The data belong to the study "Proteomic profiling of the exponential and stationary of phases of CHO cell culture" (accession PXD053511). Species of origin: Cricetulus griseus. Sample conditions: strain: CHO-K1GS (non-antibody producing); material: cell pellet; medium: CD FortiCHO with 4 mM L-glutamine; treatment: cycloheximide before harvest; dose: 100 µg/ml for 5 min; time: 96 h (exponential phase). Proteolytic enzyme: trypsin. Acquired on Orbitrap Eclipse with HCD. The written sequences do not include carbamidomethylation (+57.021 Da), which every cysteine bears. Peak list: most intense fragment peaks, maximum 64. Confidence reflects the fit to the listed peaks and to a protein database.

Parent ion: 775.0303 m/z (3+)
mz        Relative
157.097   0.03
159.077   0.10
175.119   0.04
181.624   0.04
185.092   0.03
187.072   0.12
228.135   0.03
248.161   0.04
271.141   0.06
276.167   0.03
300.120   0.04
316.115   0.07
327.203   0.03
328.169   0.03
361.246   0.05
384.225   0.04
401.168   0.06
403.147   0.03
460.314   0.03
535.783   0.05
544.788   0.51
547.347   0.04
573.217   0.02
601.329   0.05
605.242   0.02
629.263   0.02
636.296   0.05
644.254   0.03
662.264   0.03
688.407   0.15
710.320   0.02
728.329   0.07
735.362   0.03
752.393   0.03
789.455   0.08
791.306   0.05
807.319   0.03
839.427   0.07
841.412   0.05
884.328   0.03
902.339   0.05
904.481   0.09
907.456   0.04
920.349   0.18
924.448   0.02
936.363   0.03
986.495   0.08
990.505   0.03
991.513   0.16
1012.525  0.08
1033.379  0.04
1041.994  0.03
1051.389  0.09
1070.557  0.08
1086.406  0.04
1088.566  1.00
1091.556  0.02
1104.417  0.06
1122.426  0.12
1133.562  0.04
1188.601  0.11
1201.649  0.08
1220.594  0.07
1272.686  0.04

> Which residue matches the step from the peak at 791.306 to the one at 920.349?
The residue mass of glutamate (E) is 129.043, which matches the gap of 129.043.

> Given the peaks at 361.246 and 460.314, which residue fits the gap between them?
The interval measures 99.068 and matches valine (V), residue mass 99.068.

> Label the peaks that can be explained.
248.16 y_2 +TK | 361.25 y_3 +L | 460.31 y_4 +V | 688.41 y_6 +PM | 789.46 y_7 +T | 904.48 y_8 +D | 991.51 y_9 +S | 1088.57 y_10 +P | 544.79 y_10²⁺ | 1201.65 y_11 +L | 601.33 y_11²⁺ | 1272.69 y_12 +A | 187.07 b_2 +DA | 316.12 b_3 +E | 403.15 b_4 +S | 662.26 b_7 +STA | 791.31 b_8 +E | 920.35 b_9 +E | 1051.39 b_10 +M | 1122.43 b_11 +A | 1070.56 y_10-H2O | 535.78 y_10-H2O²⁺ | 573.22 b_6-H2O | 644.25 b_7-H2O | 902.34 b_9-H2O | 1033.38 b_10-H2O | 1104.42 b_11-H2O | 159.08 a_2 | 157.10 internal PS-CO | 185.09 internal PS | 300.12 internal PSD | 328.17 internal PMV | 401.17 internal PSDT | 629.26 internal PSDTPM

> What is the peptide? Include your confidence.
#1 DAESSTAEEMALPSDTPMVLTK, 0.99
Probably mixed in: NSQSFFSGLFGGSSK [z=2] - 752.39 y_8 | 839.43 y_9 | 986.50 y_10 | 1133.56 y_11 | 1220.59 y_12